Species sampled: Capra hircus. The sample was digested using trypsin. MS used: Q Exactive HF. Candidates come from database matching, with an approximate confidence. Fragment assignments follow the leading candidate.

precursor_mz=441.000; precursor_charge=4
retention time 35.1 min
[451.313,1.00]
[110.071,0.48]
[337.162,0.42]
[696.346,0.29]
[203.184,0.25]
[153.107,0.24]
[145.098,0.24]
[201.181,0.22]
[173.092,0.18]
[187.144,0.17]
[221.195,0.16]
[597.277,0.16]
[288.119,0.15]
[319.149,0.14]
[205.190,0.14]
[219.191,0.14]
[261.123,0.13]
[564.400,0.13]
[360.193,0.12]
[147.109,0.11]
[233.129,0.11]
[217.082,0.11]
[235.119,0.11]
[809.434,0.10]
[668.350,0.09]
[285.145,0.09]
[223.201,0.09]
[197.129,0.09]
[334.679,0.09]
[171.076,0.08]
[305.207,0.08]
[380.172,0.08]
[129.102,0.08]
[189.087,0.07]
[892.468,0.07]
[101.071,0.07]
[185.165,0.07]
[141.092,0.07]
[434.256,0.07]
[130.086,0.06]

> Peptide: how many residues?
Length: 13 residues.

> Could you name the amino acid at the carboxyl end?
Lysine, symbol K.

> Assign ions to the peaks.
  451.313 y1+ +K[iTRAQ8plex]
  564.400 y2+ +L
  337.162 b3+ +AQH
  597.277 b5+ +PY
  696.346 b6+ +V
  809.434 b7+ +L
  319.149 b3-H2O+
  892.468 b8-H2O+
  668.350 a6+
  145.098 int. TA-CO
  173.092 int. TA
  189.087 int. DT-CO
  217.082 int. DT
  233.129 int. PY-CO
  235.119 int. HP
  261.123 int. PY
  288.119 int. TAD
  360.193 int. PYV
  101.071 immonium Q
  110.071 immonium H

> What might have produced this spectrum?
AQHPYVLTADTLK[iTRAQ8plex] (0.99)